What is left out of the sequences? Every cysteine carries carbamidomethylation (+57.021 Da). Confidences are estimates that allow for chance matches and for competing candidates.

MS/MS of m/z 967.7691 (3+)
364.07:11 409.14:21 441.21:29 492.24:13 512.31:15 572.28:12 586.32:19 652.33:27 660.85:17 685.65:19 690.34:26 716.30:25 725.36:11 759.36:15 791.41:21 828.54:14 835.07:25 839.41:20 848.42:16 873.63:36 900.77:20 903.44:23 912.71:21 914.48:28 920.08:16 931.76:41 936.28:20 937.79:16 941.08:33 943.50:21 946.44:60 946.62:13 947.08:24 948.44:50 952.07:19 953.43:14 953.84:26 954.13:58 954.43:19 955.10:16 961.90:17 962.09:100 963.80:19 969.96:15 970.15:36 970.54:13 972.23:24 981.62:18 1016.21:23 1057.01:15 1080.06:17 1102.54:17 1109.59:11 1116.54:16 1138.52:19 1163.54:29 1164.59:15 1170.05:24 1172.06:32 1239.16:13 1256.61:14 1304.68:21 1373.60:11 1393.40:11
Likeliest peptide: [+43.0058]-CCAKPESERM[+15.9949]PCTEDYLSLILNR
Probability correct: 30%
Runners-up: n/a
Precursor neutral mass: 2900.285 Da
Ions assigned:
364.07 11 b(2)
409.14 21 unknown
441.21 29 unknown
492.24 13 unknown
512.31 15 unknown
572.28 12 unknown
586.32 19 unknown
652.33 27 unknown
660.85 17 unknown
685.65 19 unknown
690.34 26 unknown
716.30 25 unknown
725.36 11 unknown
759.36 15 unknown
791.41 21 unknown
828.54 14 y(7)
835.07 25 unknown
839.41 20 unknown
848.42 16 unknown
873.63 36 unknown
900.77 20 unknown
903.44 23 unknown
912.71 21 unknown
914.48 28 unknown
920.08 16 unknown
931.76 41 unknown
936.28 20 unknown
937.79 16 unknown
941.08 33 unknown
943.50 21 unknown
946.44 60 precursor-CH4SO^3
946.62 13 unknown
947.08 24 unknown
948.44 50 unknown
952.07 19 unknown
953.43 14 unknown
953.84 26 unknown
954.13 58 unknown
954.43 19 unknown
955.10 16 unknown
961.90 17 unknown
962.09 100 precursor-NH3^3
963.80 19 unknown
969.96 15 unknown
970.15 36 unknown
970.54 13 unknown
972.23 24 unknown
981.62 18 unknown
1016.21 23 unknown
1057.01 15 y(17)^2
1080.06 17 unknown
1102.54 17 unknown
1109.59 11 unknown
1116.54 16 unknown
1138.52 19 unknown
1163.54 29 unknown
1164.59 15 unknown
1170.05 24 y(19)^2
1172.06 32 unknown
1239.16 13 unknown
1256.61 14 unknown
1304.68 21 unknown
1373.60 11 unknown
1393.40 11 unknown

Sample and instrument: Organism: Ovis aries. Proteomic profiling of biodegradable small-diameter tissue-engineered vascular grafts explanted from the sheep carotid artery after long-term implantation, to find molecular signatures of graft remodelling or failure. Grafts are compared with intact contralateral carotid arteries from the same animals. The proteins were cleaved with trypsin. For these measurements the instrument was timsTOF Pro.